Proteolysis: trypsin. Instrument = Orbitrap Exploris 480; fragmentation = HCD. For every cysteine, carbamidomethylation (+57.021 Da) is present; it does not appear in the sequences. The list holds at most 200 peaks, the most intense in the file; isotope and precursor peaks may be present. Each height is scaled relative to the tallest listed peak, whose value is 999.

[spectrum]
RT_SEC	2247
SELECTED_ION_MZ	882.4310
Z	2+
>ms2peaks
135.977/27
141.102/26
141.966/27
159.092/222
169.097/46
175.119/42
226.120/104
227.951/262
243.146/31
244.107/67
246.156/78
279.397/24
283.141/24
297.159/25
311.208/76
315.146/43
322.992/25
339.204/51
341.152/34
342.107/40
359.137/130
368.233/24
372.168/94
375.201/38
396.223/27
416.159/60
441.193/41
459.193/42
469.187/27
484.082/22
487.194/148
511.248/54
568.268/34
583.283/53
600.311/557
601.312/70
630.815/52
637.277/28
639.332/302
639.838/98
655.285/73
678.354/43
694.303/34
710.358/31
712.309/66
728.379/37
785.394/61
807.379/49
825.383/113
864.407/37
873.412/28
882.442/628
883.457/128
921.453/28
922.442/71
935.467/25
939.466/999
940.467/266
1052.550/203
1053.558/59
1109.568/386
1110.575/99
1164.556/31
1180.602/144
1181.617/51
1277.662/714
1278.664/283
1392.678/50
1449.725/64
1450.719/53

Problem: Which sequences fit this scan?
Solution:
* AGWGDPAGLGPGQPQEAR [firm, 99%]

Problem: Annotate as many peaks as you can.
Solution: 141.102 PA-CO internal | 159.092 immonium W | 169.097 PA internal | 175.119 y1 | 226.120 QP internal | 244.107 GW internal | 246.156 y2 | 283.141 PGQ internal | 315.146 b3 | 339.204 PAGL internal | 359.137 WGD internal | 372.168 b4 | 375.201 y3 | 396.223 PAGLG internal | 416.159 GWGD internal | 469.187 b5-H2O | 487.194 b5 | 583.283 y5-NH3 | 600.311 y5 | 601.312 y5 isotope | 630.815 y13-NH3++ | 637.277 b7-H2O | 639.332 y13++ | 639.838 y13++ isotope | 655.285 b7 | 694.303 b8-H2O | 710.358 y6-H2O | 712.309 b8 | 728.379 y6 | 785.394 y7 | 807.379 b9-H2O | 825.383 b9 | 864.407 b10-H2O | 873.412 precursor-H2O++ | 921.453 y9-H2O | 922.442 y9-NH3 | 939.466 y9 | 940.467 y9 isotope | 1052.550 y10 | 1053.558 y10 isotope | 1109.568 y11 | 1110.575 y11 isotope | 1164.556 b13 | 1180.602 y12 | 1277.662 y13 | 1278.664 y13 isotope | 1392.678 y14 | 1449.725 y15 | 1450.719 y15 isotope

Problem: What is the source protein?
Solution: Protein PAXX isoform X1 (CUNH9orf142, A0AAX6QY35, Heterocephalus glaber), residues 68 to 85.